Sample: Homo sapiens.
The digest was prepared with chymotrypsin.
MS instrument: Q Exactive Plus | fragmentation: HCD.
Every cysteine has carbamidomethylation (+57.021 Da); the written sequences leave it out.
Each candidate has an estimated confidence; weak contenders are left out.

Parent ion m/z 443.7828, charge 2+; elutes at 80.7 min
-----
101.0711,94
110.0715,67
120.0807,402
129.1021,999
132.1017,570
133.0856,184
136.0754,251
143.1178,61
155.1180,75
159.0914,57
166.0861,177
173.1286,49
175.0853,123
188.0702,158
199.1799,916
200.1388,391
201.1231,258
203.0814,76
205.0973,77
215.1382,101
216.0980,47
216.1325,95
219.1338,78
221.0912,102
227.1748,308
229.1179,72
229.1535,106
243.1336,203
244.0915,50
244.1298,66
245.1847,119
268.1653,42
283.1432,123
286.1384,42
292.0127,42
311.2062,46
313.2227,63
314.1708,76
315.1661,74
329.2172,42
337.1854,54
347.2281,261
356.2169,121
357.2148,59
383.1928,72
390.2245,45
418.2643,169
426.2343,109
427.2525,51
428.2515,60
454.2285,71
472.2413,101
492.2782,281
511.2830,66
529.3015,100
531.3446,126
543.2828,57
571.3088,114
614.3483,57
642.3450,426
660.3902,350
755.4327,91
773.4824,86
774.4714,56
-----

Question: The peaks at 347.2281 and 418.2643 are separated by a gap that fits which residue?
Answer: A gap of 71.0362 fits alanine (A), residue mass 71.0371.

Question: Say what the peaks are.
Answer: 132.1017 -> y1, 219.1338 -> y2, 347.2281 -> y3, 418.2643 -> y4, 531.3446 -> y5, 660.3902 -> y6, 227.1748 -> b2, 356.2169 -> b3, 201.1231 -> y2-H2O, 329.2172 -> y3-H2O, 199.1799 -> a2, 313.2227 -> internal LAK, 314.1708 -> internal ELA, 427.2525 -> internal LELA

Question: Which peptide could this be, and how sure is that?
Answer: ILELAKSL (prob. 0.98)

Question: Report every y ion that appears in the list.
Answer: y1, y2, y3, y4, y5 and y6.

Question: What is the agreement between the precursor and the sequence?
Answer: The computed m/z is 443.7840; the error is therefore -2.8 ppm.